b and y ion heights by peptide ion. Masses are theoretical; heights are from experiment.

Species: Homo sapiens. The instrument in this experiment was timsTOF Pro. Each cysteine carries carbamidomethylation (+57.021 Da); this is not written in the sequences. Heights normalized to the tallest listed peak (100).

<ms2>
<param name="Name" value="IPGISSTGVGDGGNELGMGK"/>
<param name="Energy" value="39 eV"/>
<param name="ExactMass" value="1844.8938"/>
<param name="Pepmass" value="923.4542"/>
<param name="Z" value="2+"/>
<mz>381.250 392.196 634.323 862.409 1034.457 1378.627</mz>
<height>100 92 61 82 73 32</height>
<ann>"b4" "y4" "y6" "y9" "y11" "y15"</ann>
</ms2>

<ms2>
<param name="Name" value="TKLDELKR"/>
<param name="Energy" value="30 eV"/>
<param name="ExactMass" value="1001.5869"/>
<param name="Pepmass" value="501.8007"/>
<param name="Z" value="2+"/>
<mz>343.234 416.298 545.341 587.304 660.367 773.452 828.483</mz>
<height>54 75 85 26 47 100 53</height>
<ann>"b3" "y3" "y4" "b5" "y5" "y6" "b7"</ann>
</ms2>

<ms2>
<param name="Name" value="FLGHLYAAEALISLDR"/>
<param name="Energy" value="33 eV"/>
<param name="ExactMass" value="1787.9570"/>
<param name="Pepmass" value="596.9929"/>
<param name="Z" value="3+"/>
<mz>302.177 403.230 437.235 455.240 490.262 501.756 537.274 568.324 603.346 716.430 731.388 787.467 802.425 873.462 916.510 1002.504 1073.542 1186.625</mz>
<height>16 17 15 6 33 17 1 17 100 9 17 12 8 15 20 6 11 3</height>
<ann>"y5 2+" "y3" "b8 2+" "b4" "y4" "b9 2+" "b10 2+" "b5" "y5" "y6" "b6" "y7" "b7" "b8" "y8" "b9" "b10" "b11"</ann>
</ms2>

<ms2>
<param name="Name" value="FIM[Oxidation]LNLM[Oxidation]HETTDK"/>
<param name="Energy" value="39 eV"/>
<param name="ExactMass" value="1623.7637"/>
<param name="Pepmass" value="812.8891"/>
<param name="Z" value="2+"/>
<mz>408.195 635.322 730.337 895.442 990.456 1104.499 1364.618 1478.665</mz>
<height>95 91 63 55 78 100 67 71</height>
<ann>"b3" "b5" "y6" "b7" "y8" "y9" "y11" "b12"</ann>
</ms2>

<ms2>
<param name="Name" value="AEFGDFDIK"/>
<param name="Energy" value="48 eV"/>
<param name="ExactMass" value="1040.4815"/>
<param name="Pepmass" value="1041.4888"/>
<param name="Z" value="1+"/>
<mz>375.224 405.177 520.204 522.292 667.272 895.383</mz>
<height>100 43 76 31 55 60</height>
<ann>"y3" "b4" "b5" "y4" "b6" "b8"</ann>
</ms2>